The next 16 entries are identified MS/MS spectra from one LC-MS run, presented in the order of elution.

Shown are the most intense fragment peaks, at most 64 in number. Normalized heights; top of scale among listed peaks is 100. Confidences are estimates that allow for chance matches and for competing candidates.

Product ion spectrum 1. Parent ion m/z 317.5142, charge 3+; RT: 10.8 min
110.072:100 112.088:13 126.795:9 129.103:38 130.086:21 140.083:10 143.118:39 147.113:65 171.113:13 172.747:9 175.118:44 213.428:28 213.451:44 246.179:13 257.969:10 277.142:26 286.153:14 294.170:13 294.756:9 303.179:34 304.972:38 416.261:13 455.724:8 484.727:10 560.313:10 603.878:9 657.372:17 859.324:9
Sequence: HRPGSLQR - 99%
Calculated mass: 949.5206 Da
Error: +0.2 ppm
From protein: Uncharacterized protein Rv1899c (Rv1899c, P9WK29)
Precursor neutral mass: 949.521 Da
Identified fragments:
175.118,y1
303.179,y2
416.261,y3
560.313,y5
657.372,y6
294.170,b2
286.153,y2-NH3
277.142,b2-NH3
110.072,H immonium
112.088,R-NH3 immonium

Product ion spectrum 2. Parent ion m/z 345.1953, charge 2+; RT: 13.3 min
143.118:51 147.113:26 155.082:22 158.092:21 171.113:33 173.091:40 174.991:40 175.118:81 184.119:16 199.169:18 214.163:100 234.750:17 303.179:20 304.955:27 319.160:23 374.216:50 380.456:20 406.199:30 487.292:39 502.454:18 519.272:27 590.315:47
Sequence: VAISGDK - 99%
Calculated mass: 688.3756 Da
Error: +0.7 ppm
From protein: Large ribosomal subunit protein uL13 (rplM, P9WHE1)
Precursor neutral mass: 688.376 Da
Identified fragments:
147.113,y1
319.160,y3
406.199,y4
519.272,y5
590.315,y6
171.113,b2
143.118,a2

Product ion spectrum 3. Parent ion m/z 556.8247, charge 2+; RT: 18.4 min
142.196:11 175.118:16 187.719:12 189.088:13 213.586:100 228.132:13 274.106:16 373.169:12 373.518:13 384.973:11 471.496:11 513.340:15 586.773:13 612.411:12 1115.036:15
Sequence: SEGVQVKPLR - 90%
Calculated mass: 1111.6350 Da
Error: -0.1 ppm
Precursor neutral mass: 1111.635 Da
Identified fragments:
175.118,y1
612.411,y5
274.106,b3
373.169,b4
189.088,a2

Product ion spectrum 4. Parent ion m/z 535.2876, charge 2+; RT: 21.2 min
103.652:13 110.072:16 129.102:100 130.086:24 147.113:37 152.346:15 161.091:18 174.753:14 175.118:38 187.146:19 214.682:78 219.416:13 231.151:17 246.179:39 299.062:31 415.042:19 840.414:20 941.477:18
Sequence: KTFFAGGDVK - 90%
Calculated mass: 1068.5604 Da
Error: +0.2 ppm
From protein: Fatty acid oxidation complex subunit alpha (fadJ, A0A045IX35)
Precursor neutral mass: 1068.561 Da
Identified fragments:
147.113,y1
246.179,y2
840.414,y8
941.477,y9
129.102,y1-H2O
130.086,y1-NH3

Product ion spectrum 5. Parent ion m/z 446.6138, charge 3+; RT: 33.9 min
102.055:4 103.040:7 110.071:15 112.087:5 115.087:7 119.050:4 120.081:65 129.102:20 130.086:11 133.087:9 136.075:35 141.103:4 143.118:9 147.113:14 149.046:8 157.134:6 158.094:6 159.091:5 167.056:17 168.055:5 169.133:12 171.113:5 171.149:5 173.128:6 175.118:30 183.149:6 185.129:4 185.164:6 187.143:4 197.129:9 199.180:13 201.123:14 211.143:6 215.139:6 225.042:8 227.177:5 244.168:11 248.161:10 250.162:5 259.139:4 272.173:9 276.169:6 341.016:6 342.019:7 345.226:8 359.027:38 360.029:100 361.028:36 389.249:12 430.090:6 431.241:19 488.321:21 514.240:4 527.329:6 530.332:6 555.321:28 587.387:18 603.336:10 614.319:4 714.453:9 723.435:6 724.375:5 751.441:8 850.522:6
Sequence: TSRPIPVVVLTR - 99%
Calculated mass: 1336.8191 Da
Error: +0.4 ppm
From protein: F420H(2)-dependent quinone reductase Rv1261c (Rv1261c, P9WP13)
Precursor neutral mass: 1336.820 Da
Identified fragments:
175.118,y1
276.169,y2
389.249,y3
488.321,y4
587.387,y5
555.321,b5
751.441,b7
850.522,b8
158.094,y1-NH3
259.139,y2-NH3
527.329,a5
112.087,R-NH3 immonium

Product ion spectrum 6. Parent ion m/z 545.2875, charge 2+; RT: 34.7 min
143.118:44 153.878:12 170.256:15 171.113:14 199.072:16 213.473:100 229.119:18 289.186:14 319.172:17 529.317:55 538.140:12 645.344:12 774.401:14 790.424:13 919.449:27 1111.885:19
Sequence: AVENFPISGR - 90%
Calculated mass: 1088.5615 Da
Error: -0.9 ppm
From protein: Fumarate hydratase class II (fumC, P9WN93)
Precursor neutral mass: 1088.560 Da
Identified fragments:
319.172,y3
529.317,y5
790.424,y7
919.449,y8
171.113,b2
143.118,a2
229.119,VE internal

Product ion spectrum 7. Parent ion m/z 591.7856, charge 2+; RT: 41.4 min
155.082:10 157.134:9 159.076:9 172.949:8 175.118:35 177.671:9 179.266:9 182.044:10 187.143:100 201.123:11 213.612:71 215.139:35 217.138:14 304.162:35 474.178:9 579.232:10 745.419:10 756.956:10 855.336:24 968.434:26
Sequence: TLLSGEYDER - 90%
Calculated mass: 1181.5564 Da
Error: +0.2 ppm
From protein: Peptide chain release factor 2 (prfB, P9WHG1)
Precursor neutral mass: 1181.557 Da
Identified fragments:
175.118,y1
304.162,y2
855.336,y7
968.434,y8
215.139,b2
187.143,a2
201.123,LS internal

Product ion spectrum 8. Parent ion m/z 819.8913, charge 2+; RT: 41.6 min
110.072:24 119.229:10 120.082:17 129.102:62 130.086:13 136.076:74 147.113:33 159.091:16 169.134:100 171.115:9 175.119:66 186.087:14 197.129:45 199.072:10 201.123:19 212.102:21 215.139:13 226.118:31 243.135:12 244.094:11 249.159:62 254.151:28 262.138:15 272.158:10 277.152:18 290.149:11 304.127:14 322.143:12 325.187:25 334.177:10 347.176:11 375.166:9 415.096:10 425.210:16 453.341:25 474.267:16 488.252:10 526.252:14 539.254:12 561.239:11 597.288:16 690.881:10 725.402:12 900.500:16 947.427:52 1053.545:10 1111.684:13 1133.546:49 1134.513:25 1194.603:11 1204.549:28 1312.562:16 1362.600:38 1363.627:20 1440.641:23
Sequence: IYGTAWESQEALDR - 99%
Calculated mass: 1637.7686 Da
Error: -0.3 ppm
From protein: Threonine--tRNA ligase (thrS, P9WFT5)
Precursor neutral mass: 1637.768 Da
Identified fragments:
175.119,y1
290.149,y2
474.267,y4
947.427,y8
1204.549,y10
277.152,b2
334.177,b3
488.252,b5-H2O
249.159,a2
136.076,Y immonium
159.091,W immonium

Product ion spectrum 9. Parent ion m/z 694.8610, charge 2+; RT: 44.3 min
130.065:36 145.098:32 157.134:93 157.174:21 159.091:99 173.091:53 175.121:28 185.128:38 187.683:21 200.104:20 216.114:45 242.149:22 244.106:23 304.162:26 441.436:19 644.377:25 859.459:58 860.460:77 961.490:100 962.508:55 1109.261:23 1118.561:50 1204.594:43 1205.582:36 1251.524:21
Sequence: ALGWTSEQIVER - 99%
Calculated mass: 1387.7096 Da
Error: -1.5 ppm
From protein: DNA-directed RNA polymerase subunit beta (rpoB, P9WGY9)
Precursor neutral mass: 1387.707 Da
Identified fragments:
175.121,y1
304.162,y2
644.377,y5
860.460,y7
961.490,y8
1204.594,y10
185.128,b2
242.149,b3
157.134,a2
216.114,GW-CO internal
244.106,GW internal
159.091,W immonium

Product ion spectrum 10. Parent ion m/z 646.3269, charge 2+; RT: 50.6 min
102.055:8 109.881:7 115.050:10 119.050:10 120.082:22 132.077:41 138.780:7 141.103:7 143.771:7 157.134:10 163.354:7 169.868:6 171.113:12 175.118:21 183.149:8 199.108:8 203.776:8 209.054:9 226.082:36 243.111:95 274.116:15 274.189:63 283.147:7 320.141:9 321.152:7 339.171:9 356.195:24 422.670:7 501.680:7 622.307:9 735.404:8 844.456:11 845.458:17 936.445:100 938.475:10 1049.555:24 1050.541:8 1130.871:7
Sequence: NQLPTMFADVR - 90%
Calculated mass: 1290.6391 Da
Error: +0.1 ppm
From protein: Trigger factor (tig, P9WG55)
Precursor neutral mass: 1290.639 Da
Identified fragments:
175.118,y1
274.189,y2
1049.555,y9
243.111,b2
356.195,b3
226.082,b2-NH3
339.171,b3-NH3
171.113,PT-CO internal
199.108,PT internal
120.082,F immonium

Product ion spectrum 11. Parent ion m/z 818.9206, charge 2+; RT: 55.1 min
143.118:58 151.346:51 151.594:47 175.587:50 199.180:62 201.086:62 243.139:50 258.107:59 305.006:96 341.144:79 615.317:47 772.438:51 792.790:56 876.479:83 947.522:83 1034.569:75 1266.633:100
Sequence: AEGITMSAPYLSQLR - 90%
Calculated mass: 1635.8290 Da
Error: -1.5 ppm
From protein: Nucleoid-associated protein EspR (espR, P9WJB7)
Precursor neutral mass: 1635.827 Da
Identified fragments:
876.479,y7
947.522,y8
1034.569,y9
1266.633,y11
201.086,b2
258.107,b3

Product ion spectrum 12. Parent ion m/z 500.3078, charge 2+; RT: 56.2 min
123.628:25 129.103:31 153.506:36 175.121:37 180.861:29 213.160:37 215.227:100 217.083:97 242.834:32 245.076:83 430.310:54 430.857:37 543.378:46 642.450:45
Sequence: DEIVLLGLK - 99%
Calculated mass: 998.6012 Da
Error: -0.2 ppm
From protein: Uncharacterized protein Rv2627c (Rv2627c, P9WL67)
Precursor neutral mass: 998.601 Da
Identified fragments:
430.310,y4
543.378,y5
642.450,y6
245.076,b2
129.103,y1-H2O
217.083,a2
213.160,IV internal

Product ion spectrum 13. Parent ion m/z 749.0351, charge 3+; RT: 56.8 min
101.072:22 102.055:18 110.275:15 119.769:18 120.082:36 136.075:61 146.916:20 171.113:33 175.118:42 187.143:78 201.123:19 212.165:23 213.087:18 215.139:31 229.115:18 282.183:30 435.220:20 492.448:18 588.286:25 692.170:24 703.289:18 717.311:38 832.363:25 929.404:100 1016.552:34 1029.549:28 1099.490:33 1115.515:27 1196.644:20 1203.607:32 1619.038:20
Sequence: YLVHFTQSGIGLPDESYYR - 90%
Calculated mass: 2244.0851 Da
Error: -0.7 ppm
Precursor neutral mass: 2244.083 Da
Identified fragments:
175.118,y1
588.286,y4
717.311,y5
832.363,y6
929.404,y7
1099.490,y9
1203.607,b11
171.113,GI internal
213.087,PD internal
101.072,Q immonium
102.055,E immonium
120.082,F immonium
136.075,Y immonium

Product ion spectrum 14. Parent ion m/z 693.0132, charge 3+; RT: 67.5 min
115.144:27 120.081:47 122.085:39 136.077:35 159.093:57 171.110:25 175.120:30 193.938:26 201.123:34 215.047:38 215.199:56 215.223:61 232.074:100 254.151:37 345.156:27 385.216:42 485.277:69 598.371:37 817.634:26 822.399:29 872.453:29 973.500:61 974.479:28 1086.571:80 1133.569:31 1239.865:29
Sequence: AC(cam)LFDLDGVLTDTASLHTK - 90%
Calculated mass: 2076.0198 Da
Error: -1.0 ppm
From protein: Beta-phosphoglucomutase (Rv3400, P9WKZ7)
Precursor neutral mass: 2076.018 Da
Identified fragments:
385.216,y3
872.453,y8
973.500,y9
1086.571,y10
232.074,b2
345.156,b3
120.081,F immonium

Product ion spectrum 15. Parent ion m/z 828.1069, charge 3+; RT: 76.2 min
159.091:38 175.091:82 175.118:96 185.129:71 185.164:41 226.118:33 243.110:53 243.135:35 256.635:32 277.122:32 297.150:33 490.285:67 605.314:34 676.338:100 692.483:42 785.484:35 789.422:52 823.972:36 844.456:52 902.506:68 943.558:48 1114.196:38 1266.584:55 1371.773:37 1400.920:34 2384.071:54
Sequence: IALPRPGNEDQLFELIADLMAR - 90%
Calculated mass: 2481.3050 Da
Error: -2.5 ppm
From protein: Probable diacyglycerol O-acyltransferase tgs1 (tgs1, P9WKC9)
Precursor neutral mass: 2481.299 Da
Identified fragments:
175.118,y1
490.285,y4
605.314,y5
676.338,y6
789.422,y7
902.506,y8
185.129,b2

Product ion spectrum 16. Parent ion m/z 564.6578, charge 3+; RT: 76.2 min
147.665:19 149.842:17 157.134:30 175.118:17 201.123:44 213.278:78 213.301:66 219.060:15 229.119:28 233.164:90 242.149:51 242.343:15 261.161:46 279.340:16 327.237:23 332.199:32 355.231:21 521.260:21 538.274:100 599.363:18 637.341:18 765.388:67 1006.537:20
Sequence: LFAIGLALQGAVPHER - 90%
Calculated mass: 1690.9519 Da
Error: -0.2 ppm
From protein: Oxygen sensor histidine kinase response regulator DevS/DosS (devS, P9WGK3)
Precursor neutral mass: 1690.952 Da
Identified fragments:
175.118,y1
538.274,y4
637.341,y5
765.388,y7
1006.537,y9
261.161,b2
332.199,b3
233.164,a2
242.149,LQ internal

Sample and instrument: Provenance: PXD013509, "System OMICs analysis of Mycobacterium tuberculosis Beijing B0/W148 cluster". Taxonomy: Mycobacterium tuberculosis. Experimental condition: material: cells; medium: Middlebrook 7H9 with OADC; extract: whole-cell lysate, in-gel trypsin digest. The digest was prepared with trypsin. Spectrometer: Q Exactive.